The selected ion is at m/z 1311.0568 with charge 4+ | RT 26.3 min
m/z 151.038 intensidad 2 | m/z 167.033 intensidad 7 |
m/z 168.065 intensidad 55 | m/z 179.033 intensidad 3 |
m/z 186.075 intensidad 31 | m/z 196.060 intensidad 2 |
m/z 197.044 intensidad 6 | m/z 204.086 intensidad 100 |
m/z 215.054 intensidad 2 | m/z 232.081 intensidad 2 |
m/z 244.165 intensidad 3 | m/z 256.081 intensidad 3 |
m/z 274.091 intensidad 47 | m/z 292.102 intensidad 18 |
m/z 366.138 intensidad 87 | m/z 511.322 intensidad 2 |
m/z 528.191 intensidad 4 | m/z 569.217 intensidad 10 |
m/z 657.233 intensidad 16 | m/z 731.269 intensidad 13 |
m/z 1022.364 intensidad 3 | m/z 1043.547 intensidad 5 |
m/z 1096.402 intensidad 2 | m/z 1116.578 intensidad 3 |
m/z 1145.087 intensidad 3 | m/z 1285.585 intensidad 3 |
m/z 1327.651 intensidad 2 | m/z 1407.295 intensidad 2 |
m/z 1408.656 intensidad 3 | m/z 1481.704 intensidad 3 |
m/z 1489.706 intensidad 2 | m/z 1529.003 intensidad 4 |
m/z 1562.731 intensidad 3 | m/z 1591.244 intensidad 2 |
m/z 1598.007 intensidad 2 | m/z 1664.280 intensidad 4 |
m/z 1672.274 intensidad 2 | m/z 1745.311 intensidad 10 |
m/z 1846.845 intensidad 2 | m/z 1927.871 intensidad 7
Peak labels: none
Match: no confident match
Observed mass: 5240.198 Da

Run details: Digest: trypsin. Peptide fragmentation: HCD.